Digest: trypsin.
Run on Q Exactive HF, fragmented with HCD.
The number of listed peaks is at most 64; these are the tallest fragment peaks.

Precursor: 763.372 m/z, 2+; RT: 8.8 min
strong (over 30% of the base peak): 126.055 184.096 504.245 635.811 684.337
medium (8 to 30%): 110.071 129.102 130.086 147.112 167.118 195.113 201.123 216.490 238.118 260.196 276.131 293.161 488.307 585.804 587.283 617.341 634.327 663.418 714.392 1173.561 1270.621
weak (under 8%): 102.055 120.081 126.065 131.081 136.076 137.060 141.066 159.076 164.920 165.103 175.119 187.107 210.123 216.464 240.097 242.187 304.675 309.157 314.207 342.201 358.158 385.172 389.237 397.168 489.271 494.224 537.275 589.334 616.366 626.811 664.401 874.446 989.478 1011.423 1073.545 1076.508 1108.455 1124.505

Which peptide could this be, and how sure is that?
1. GTPPPSDQEK[Succinyl]ELK (high)

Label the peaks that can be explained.
Imm-E at 102.06 | y1-H2O at 129.10 | y1-NH3 at 130.09 | a2 at 131.08 | b2-H2O at 141.07 | y1 at 147.11 | b2 at 159.08 | int(PP-CO) at 167.12 | int(PP) at 195.11 | b3-H2O at 238.12 | y2-H2O at 242.19 | y2 at 260.20 | int(EK[Succinyl]) at 358.16 | y3 at 389.24 | int(PPSD) at 397.17 | int(PPPSD) at 494.22 | y9 2+ at 587.28 | y10-H2O 2+ at 626.81 | y10 2+ at 635.81 | y11 2+ at 684.34 | y6 at 874.45 | y7 at 989.48 | y8 at 1076.51 | y9 at 1173.56 | y10 at 1270.62

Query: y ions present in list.
y1, y2, y3, y6, y7, y8, y9, y10 and y11.

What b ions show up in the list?
b2.

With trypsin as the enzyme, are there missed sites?
It has none.

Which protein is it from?
Serine beta-lactamase-like protein LACTB, mitochondrial (Lactb, Q9EP89), residues 242 to 254.